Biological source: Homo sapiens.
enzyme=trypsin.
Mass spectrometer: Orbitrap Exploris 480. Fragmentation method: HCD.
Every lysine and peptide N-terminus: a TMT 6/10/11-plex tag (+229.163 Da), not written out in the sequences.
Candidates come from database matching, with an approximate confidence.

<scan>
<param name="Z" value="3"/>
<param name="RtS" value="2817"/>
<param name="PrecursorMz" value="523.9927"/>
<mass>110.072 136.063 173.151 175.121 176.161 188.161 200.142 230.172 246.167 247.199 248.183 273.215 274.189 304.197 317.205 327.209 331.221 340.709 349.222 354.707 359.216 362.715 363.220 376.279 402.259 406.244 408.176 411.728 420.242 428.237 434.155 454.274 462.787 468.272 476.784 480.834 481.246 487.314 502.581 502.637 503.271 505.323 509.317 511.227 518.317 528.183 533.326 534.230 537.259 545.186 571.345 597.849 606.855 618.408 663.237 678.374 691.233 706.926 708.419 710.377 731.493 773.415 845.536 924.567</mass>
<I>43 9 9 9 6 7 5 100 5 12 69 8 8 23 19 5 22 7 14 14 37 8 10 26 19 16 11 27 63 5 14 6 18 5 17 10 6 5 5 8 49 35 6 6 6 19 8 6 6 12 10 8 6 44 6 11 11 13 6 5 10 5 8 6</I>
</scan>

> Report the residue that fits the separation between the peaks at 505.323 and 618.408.
It works out to 113.085, which fits leucine or isoleucine (L/I) (residue mass 113.084).

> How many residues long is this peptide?
A total of 9 residues.

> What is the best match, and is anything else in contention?
1. RTTHNIIEK: 0.98

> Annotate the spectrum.
- 376.279: y1
- 505.323: y2
- 618.408: y3
- 731.493: y4
- 845.536: y5
- 363.220: b4^2
- 420.242: b5^2
- 476.784: b6^2
- 533.326: b7^2
- 597.849: b8^2
- 487.314: y2-H2O
- 571.345: b3-NH3
- 354.707: b4-NH3^2
- 411.728: b5-NH3^2
- 468.272: b6-NH3^2
- 518.317: precursor-NH3^3
- 110.072: imm. H
- 230.172: whole tag

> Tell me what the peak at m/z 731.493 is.
Peak m/z 731.493 -> y4: the last 4 residues (IIEK), charge 1+.

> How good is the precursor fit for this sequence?
Error +10.1 ppm vs. calculated m/z 523.9874.

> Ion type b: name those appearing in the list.
b4, b5, b6, b7 and b8.